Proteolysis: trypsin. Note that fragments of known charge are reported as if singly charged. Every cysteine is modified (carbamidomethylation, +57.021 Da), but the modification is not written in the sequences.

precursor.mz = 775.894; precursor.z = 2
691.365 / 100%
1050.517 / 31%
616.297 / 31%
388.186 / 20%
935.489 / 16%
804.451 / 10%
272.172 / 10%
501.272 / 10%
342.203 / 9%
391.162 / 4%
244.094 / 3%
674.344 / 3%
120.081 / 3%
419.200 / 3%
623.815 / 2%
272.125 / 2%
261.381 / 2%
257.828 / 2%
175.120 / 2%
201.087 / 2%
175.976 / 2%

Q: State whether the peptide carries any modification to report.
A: Yes, it has cyclisation to pyroglutamate on the N-terminus.

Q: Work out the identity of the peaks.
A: 175.12 -> y1, 272.17 -> y2, 691.37 -> y6, 804.45 -> y7, 935.49 -> y8, 1050.52 -> y9, 388.19 -> b3, 501.27 -> b4, 616.30 -> b5, 674.34 -> y6-NH3, 342.20 -> LLD internal

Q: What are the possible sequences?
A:
* [-17.0265]-QYLLDMIPGQHPR (99%)

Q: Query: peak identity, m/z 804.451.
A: Identity of m/z 804.451: y7 - the last 7 residues (IPGQHPR), charge 1+.